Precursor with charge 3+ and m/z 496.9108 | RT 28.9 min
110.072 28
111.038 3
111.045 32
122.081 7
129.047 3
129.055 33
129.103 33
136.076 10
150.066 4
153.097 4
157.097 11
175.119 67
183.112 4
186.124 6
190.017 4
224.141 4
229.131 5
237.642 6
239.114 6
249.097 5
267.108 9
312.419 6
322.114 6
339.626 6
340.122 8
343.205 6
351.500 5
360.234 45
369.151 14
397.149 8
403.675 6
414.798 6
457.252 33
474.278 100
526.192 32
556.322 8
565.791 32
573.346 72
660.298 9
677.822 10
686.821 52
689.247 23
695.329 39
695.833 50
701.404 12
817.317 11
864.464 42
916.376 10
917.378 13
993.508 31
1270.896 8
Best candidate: VGSDHEYQVNGKR
How sure: 99%
Lower-ranked matches: none found
PTMs: none; Formula: C62H97N21O22; Error: -0.8 ppm; Matched intensity: 75%; Backbone bonds with an ion: 10 of 12; From protein: Septin-9 (SEPTIN9, Q9UHD8); Location: 500-512; Neutral mass: 1487.711 Da
Peak assignments:
ion	m/z
y1	175.119
y3	360.234
y4	474.278
y4++	237.642
y5	573.346
y6	701.404
y7	864.464
y8	993.508
y9++	565.791
y12++	695.329
b2	157.097
b8	916.376
y3-NH3	343.205
y4-NH3	457.252
y4-NH3++	229.131
y5-NH3	556.322
y12-NH3++	686.821
a2	129.103
int(GK)	186.124
int(HE-CO)	239.114
int(HE-H2O)	249.097
int(HE)	267.108
int(SDH-H2O)	322.114
int(SDH)	340.122
int(GSDH)	397.149
imm. H	110.072
imm. Y	136.076
y12++ iso1	695.833

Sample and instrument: Sample: Homo sapiens. Which fragmentation method? HCD.